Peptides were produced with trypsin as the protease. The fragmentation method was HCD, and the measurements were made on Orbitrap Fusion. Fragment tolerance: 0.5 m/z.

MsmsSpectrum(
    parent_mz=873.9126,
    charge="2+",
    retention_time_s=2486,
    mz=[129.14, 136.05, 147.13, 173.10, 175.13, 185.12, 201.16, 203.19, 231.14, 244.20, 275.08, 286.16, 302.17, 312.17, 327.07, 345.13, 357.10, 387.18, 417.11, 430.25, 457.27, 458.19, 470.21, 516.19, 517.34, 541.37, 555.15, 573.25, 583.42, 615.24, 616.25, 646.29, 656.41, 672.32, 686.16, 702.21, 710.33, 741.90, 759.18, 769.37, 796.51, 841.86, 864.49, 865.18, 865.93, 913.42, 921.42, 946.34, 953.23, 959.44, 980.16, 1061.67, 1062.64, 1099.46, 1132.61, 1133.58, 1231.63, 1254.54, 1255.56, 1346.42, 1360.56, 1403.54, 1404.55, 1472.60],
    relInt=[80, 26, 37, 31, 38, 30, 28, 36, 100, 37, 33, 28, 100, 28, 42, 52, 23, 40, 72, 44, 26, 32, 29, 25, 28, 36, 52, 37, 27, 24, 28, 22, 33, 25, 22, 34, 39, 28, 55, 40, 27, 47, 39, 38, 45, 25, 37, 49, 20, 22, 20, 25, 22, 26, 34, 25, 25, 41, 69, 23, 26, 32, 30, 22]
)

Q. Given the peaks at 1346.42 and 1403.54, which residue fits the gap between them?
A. The spacing of 57.12 matches glycine (G), whose residue mass is 57.02.

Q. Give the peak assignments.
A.
y1 +K 147.13
y2 +Q 275.08
y4 +EL 517.34
y5 +E 646.29
y7 +HY 946.34
y8 +D 1061.67
y9 +A 1132.61
y10 +V 1231.63
y11 +D 1346.42
y12 +G 1403.54
y12²⁺ 702.21
y13²⁺ +L 759.18
b2 +TE 231.14
b5 +LGD 516.19
b6 +V 615.24
b7 +A 686.16
b13 1472.60
y1-H2O 129.14
a2 203.19
y10²⁺ or b11²⁺ 616.25
precursor-H2O²⁺ 865.18
imm Y 136.05
y9 13C 1133.58
y12 13C 1404.55

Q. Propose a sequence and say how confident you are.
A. TELGDVADHYEELQK
Match confidence: confident

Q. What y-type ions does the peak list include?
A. y1, y2, y4, y5, y7, y8, y9, y10, y11, y12 and y13.

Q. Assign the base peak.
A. Assignment for m/z 231.14: b2, i.e. the first 2 residues (TE), charge 1+.